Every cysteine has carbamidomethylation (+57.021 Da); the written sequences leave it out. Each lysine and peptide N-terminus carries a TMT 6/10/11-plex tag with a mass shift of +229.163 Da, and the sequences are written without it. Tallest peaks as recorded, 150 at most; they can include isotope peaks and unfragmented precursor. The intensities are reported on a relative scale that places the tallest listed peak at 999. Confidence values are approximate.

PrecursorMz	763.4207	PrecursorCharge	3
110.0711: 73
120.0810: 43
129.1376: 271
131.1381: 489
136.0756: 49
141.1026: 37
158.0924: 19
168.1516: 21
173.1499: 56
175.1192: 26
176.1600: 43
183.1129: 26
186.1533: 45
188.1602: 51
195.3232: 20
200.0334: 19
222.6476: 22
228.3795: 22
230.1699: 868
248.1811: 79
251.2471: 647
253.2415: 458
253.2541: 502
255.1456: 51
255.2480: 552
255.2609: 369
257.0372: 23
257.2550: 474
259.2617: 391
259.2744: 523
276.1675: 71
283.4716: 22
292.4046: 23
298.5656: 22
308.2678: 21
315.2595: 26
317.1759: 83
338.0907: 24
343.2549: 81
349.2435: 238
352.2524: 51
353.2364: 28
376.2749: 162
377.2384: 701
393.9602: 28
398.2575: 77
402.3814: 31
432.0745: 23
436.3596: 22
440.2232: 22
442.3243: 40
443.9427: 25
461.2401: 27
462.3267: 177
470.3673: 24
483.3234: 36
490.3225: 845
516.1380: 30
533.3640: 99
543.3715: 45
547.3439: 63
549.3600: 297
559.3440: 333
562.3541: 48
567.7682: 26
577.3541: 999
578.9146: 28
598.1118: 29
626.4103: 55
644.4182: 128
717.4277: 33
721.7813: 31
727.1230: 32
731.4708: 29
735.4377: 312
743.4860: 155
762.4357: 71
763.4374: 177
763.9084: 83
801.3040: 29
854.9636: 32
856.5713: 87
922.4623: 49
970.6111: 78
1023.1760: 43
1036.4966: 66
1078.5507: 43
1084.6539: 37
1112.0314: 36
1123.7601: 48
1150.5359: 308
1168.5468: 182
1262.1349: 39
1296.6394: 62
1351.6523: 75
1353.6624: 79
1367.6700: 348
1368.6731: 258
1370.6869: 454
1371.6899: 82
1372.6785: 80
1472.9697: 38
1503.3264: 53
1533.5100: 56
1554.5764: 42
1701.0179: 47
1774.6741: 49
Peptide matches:
#1 IVTTVLNNPANCAEWK 90%
Modified residues: only the fixed ones; Elemental formula: C96[13C]8H168N24[15N]2O29S; Calculated mass: 2287.2400 Da; Error: +0.1 ppm; Explained intensity: 18%; Cleavages seen: 12 of 15; Residues whose order the peaks leave open: P9-A10, C12-E14
What each peak is:
  376.2749 y1
  562.3541 y2
  922.4623 y5
  1036.4966 y6
  343.2549 b1
  442.3243 b2
  543.3715 b3
  644.4182 b4
  743.4860 b5
  856.5713 b6
  970.6111 b7
  1084.6539 b8
  626.4103 b4-H2O
  315.2595 a1
  230.1699 intact tag
  129.1376 tag reporter
  131.1381 tag reporter

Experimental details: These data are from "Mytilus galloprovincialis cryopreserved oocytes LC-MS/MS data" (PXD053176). The sample is from Mytilus galloprovincialis. Sample details: material: oocytes; multiplexed conditions: seawater control, DMSO 1.5 M, ethylene glycol 1.5 M, each cryoprotectant with flash freezing or monitored slow freezing; fraction: 7. Enzymatic digestion was performed using trypsin. Instrument: LTQ Orbitrap Elite.